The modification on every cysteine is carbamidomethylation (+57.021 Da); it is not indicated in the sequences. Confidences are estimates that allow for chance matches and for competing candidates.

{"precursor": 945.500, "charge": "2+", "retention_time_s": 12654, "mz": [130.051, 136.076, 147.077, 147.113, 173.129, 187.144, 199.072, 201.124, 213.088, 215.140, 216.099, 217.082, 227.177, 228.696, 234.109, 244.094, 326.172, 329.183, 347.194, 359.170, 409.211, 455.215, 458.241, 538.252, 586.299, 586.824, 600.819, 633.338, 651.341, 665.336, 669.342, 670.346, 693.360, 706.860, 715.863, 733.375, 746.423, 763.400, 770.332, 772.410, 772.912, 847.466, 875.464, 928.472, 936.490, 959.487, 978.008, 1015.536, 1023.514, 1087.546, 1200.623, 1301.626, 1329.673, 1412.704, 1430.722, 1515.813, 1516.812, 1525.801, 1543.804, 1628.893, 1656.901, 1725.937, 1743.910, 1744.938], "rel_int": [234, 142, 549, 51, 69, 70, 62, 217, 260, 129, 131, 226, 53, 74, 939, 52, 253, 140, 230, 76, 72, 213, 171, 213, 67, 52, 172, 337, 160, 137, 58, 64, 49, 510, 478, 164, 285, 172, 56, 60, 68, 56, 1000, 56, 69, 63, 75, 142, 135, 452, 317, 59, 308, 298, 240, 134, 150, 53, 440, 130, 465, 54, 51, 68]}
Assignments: 147.077 = y1, 234.109 = y2, 347.194 = y3, 1015.536 = y9, 633.338 = b5, 746.423 = b6, 875.464 = b7, 1087.546 = b9, 1200.623 = b10, 600.819 = b10(2+), 1329.673 = b11, 665.336 = b11(2+), 1430.722 = b12, 715.863 = b12(2+), 1543.804 = b13, 772.410 = b13(2+), 1656.901 = b14, 1743.910 = b15, 130.051 = y1-NH3, 216.099 = y2-H2O, 217.082 = y2-NH3, 329.183 = y3-H2O, 1412.704 = b12-H2O, 706.860 = b12-H2O(2+), 1525.801 = b13-H2O, 763.400 = b13-H2O(2+), 847.466 = a7, 1515.813 = a13, 1628.893 = a14, 936.490 = parent-H2O(2+), 173.129 = int LS-CO, 187.144 = int TI-CO, 201.124 = int LS, 213.088 = int PD, 215.140 = int TI, 227.177 = int LL, 326.172 = int PDI, 455.215 = int DIEP, 772.912 = b13(2+) 13C, 1516.812 = a13 13C
ID: FRTIDIEPDIETLLSQ
Conf.: almost certain, 99%
Other candidates: none
Monoisotopic mass: 1888.9782 Da; Share of listed intensity explained: 83%; Backbone bonds with an ion: 10 of 15; From protein: Glutathione peroxidase 1 (Gpx1, P11352); Protein positions: 181-196; Taxon: Mus musculus; Precursor neutral mass: 1888.985 Da; Cleavage: one end was not made by the enzyme; Order not shown by the fragments: F1-D5, P8-D9

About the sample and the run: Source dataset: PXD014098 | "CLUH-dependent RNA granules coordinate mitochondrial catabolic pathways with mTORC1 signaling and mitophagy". Sampled organism(s): Mus musculus. Sample details: material: primary hepatocytes; genotype: liver-specific Cluh knockout. The digest was prepared with trypsin. Instrument = Q Exactive; fragmentation = HCD.